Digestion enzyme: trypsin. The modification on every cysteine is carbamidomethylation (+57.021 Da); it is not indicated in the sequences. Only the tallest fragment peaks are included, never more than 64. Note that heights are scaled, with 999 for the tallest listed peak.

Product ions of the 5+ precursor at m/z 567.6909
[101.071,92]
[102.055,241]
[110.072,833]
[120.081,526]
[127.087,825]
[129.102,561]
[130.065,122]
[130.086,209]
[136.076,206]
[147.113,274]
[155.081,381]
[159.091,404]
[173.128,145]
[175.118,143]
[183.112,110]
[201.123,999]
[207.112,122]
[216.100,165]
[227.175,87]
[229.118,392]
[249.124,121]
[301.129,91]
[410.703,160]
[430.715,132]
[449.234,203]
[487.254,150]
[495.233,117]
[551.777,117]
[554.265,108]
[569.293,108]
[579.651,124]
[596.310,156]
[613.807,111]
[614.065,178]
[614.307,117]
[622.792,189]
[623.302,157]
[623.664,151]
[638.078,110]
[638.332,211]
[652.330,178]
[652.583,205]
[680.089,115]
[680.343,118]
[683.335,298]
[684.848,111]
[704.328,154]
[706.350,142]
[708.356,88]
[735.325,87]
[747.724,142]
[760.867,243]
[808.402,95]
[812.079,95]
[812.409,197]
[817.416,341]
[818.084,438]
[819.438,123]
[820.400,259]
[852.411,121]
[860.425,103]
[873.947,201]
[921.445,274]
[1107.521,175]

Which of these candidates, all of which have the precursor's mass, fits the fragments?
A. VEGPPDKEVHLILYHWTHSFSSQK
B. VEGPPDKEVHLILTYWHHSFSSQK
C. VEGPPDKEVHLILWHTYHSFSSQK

Best fit: A
The matched b and y ions number 17 for A, 13 for B and 13 for C.

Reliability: very strong, 99%
Fragment assignments:
| m/z | ion |
|---|---|
| 101.071 | immonium Q |
| 102.055 | immonium E |
| 110.072 | immonium H |
| 120.081 | immonium F |
| 127.087 | int. GP-CO |
| 129.102 | y1-H2O |
| 130.086 | y1-NH3 |
| 136.076 | immonium Y |
| 147.113 | y1 |
| 155.081 | int. GP |
| 159.091 | immonium W |
| 201.123 | a2 |
| 216.100 | int. SQ |
| 227.175 | int. LI |
| 229.118 | b2 |
| 301.129 | int. YH |
| 410.703 | y7^2 |
| 449.234 | y4 |
| 554.265 | y9^2 |
| 569.293 | int. PDKEV |
| 596.310 | y5 |
| 622.792 | y10^2 |
| 683.335 | y6 |
| 704.328 | y11^2 |
| 706.350 | b7-NH3 |
| 760.867 | y12^2 |
| 808.402 | y13-H2O^2 |
| 817.416 | y13^2 |
| 818.084 | y20^3 |
| 820.400 | y7 |
| 852.411 | b8 |
| 873.947 | y14^2 |
| 921.445 | y8 |
| 1107.521 | y9 |